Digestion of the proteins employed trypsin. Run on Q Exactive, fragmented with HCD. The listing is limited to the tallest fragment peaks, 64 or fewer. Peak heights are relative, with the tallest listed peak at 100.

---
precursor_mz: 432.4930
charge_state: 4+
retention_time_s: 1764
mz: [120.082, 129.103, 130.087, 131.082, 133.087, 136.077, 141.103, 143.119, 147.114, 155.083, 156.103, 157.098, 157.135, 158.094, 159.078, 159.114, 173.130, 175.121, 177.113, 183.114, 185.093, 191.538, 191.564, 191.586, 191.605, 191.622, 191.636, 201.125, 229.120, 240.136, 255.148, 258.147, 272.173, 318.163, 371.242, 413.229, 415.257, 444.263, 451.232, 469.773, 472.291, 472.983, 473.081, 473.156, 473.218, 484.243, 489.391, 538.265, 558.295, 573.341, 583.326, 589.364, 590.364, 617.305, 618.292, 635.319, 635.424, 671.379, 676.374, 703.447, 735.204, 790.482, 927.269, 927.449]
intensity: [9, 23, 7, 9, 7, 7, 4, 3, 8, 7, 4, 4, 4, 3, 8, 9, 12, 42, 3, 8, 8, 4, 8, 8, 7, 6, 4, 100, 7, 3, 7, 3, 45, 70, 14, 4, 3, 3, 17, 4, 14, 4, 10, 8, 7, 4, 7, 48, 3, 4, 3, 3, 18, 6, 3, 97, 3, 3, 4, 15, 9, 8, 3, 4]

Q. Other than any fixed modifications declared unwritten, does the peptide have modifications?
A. No, nothing to report.

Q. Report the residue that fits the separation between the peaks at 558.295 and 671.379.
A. The peaks are 113.084 apart, matching leucine or isoleucine (L/I) with residue mass 113.084.

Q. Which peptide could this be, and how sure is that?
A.
1) KGEKDIPGLTDTTVPR: 0.98

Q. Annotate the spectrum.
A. y1 = 175.121, y2 = 272.173, y3 = 371.242, y4 = 472.291, y5 = 573.341, b5 = 558.295, b6 = 671.379, b8²⁺ = 413.229, b9²⁺ = 469.773, y1-NH3 = 158.094, y2-NH3 = 255.148

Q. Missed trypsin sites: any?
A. 2, C-terminal to K1 and K4.

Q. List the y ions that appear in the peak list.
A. y1, y2, y3, y4 and y5.